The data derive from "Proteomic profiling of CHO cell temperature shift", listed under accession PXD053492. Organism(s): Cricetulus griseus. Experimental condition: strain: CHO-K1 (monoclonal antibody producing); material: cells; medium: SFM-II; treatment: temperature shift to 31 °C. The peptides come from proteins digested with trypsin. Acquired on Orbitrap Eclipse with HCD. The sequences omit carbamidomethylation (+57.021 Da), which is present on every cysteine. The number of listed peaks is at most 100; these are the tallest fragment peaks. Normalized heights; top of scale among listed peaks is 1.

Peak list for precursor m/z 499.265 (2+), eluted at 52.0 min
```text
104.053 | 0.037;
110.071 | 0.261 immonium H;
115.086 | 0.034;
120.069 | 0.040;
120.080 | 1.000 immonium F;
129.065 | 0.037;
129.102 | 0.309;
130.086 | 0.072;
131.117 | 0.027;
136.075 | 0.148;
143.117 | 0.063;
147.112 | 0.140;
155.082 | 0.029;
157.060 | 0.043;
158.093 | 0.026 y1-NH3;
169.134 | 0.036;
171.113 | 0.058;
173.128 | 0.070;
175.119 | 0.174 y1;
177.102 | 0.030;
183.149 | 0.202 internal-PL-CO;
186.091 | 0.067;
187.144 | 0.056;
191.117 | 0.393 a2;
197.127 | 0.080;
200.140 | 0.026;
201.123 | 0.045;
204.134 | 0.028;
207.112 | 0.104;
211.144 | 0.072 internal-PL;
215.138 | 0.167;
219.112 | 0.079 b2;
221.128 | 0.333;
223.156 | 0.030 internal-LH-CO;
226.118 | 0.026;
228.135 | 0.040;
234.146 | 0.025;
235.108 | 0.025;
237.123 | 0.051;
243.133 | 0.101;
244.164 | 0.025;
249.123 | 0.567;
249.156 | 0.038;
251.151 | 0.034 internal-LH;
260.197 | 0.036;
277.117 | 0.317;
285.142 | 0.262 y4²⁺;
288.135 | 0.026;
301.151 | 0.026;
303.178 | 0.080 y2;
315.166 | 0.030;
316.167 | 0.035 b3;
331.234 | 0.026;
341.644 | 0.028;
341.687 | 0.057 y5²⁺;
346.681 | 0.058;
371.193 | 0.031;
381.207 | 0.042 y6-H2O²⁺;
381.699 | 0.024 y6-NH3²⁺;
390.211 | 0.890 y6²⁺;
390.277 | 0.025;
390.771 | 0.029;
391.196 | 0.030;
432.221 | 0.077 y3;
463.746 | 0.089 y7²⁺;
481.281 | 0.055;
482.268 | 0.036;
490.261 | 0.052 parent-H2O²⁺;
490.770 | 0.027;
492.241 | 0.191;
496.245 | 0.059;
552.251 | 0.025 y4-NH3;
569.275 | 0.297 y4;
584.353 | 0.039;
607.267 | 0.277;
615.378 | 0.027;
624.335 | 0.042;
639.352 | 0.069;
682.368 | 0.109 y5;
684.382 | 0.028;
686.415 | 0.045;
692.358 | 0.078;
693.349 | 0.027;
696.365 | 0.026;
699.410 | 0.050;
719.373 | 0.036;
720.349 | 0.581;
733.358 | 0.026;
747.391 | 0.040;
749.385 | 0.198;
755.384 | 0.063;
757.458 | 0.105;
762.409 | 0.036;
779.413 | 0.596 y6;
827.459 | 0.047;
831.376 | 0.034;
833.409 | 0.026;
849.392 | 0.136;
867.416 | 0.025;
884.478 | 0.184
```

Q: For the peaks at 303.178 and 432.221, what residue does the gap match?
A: The residue matching the gap of 129.043 is glutamate (E), residue mass 129.043.

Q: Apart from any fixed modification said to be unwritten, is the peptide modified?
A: None.

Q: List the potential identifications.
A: AFPLHEQR 0.99

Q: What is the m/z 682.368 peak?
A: The m/z 682.368 peak is y5, meaning the last 5 residues (LHEQR), charge 1+.